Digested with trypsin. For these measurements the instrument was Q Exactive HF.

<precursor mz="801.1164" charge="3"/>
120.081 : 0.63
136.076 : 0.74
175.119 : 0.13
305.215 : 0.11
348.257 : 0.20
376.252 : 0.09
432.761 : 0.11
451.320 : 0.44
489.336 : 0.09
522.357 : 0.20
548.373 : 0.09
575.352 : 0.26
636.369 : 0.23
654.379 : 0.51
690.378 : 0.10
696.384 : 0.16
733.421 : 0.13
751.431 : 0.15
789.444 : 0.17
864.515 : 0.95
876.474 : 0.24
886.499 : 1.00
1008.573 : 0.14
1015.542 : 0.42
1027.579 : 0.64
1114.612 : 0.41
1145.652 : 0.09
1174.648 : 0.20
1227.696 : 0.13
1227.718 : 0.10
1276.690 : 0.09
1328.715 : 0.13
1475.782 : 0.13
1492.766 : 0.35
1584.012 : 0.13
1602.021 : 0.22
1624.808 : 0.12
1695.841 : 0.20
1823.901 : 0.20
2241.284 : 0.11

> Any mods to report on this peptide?
Yes. To be listed: a TMTpro tag on the N-terminus.

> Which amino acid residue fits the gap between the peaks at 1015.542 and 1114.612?
The gap amounts to 99.070; the matching residue is valine (V) at residue mass 99.068.

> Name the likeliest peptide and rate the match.
[TMTpro]-TFTPLYFLVEPVDTLSVR
How sure: firm, 99%
Close rivals: none in contention

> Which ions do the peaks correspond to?
120.081 → immonium F
136.076 → immonium Y
175.119 → y1
305.215 → cleaved tag
575.352 → y5
636.369 → b3-H2O
654.379 → b3
690.378 → y6
733.421 → b4-H2O
751.431 → b4
789.444 → y7
864.515 → b5
886.499 → y8
1015.542 → y9
1027.579 → b6
1114.612 → y10
1174.648 → b7
1227.696 → y11

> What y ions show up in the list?
y1, y5, y6, y7, y8, y9, y10 and y11.

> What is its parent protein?
Neogenin (Neo1, P97603), residues 18 to 35.

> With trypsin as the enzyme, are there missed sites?
Count: 0.

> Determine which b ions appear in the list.
b3, b4, b5, b6 and b7.